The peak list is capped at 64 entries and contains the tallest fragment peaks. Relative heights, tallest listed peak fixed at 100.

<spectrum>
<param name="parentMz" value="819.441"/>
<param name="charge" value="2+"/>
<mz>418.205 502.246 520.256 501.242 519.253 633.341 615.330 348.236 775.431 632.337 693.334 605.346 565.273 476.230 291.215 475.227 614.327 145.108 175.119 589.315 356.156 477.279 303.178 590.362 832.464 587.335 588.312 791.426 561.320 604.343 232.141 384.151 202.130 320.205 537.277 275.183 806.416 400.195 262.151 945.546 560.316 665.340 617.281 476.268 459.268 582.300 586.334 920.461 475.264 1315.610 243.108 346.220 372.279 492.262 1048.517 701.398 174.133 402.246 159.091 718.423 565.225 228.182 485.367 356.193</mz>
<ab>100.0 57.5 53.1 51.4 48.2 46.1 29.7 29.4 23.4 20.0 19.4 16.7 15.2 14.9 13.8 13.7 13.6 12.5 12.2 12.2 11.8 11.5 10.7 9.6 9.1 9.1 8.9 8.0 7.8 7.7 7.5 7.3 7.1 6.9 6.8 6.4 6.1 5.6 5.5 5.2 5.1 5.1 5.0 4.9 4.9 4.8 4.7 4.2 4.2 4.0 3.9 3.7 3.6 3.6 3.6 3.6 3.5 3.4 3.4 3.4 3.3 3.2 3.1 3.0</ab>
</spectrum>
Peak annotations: 291.215 y1 | 348.236 y2 | 477.279 y3 | 590.362 y4 | 718.423 y5 | 832.464 y6 | 945.546 y7 | 202.130 b1 | 303.178 b2 | 418.205 b3 | 565.273 b4 | 693.334 b5 | 806.416 b6 | 920.461 b7 | 1048.517 b8 | 459.268 y3-18 | 701.398 y5-17 | 400.195 b3-18 | 174.133 a1 | 275.183 a2 | 537.277 a4 | 665.340 a5 | 356.193 QLN internal | 145.108 intact tag
Best match: [iTRAQ4plex]-GTDFQLNQLEGK[iTRAQ4plex] - 0.99
Modified residues: an iTRAQ 4-plex tag on the N-terminus and an iTRAQ 4-plex tag on K12; Formula: C66[13C]6H116N18[15N]2O23; Monoisotopic mass: 1636.8664 Da; Observed mass: 1636.867 Da

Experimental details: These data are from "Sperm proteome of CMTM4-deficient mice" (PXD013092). The biological material was derived from Mus musculus. The peptides come from proteins digested with trypsin. The data come from Q Exactive.